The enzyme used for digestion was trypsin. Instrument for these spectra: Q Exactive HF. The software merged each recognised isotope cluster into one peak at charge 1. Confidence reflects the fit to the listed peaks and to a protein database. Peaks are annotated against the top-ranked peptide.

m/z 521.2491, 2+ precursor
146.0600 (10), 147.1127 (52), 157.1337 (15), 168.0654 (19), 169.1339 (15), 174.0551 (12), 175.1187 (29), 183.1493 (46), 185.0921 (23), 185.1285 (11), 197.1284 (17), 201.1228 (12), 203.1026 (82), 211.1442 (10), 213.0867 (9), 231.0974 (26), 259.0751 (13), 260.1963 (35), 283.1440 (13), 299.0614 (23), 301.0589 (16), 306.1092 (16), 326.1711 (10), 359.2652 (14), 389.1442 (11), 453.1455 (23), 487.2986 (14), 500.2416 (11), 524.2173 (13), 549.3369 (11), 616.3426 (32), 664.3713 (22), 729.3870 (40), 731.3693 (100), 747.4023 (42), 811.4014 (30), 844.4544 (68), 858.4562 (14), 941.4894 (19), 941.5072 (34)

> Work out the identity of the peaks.
147.1127 y1 +K | 260.1963 y2 +L | 359.2652 y3 +V | 549.3369 y4 +W[Trp->Kynurenin] | 664.3713 y5 +D | 811.4014 y6 +M[Oxidation] | 231.0974 b2 +TE | 747.4023 y6-64 | 213.0867 b2-18 | 203.1026 a2 | 453.1455 int M[Oxidation]DW[Trp->Kynurenin]

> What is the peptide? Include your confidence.
TEM[Oxidation]DW[Trp->Kynurenin]VLK
Confidence: 90%

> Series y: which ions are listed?
y1, y2, y3, y4, y5 and y6.

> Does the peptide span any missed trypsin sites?
No missed cleavages.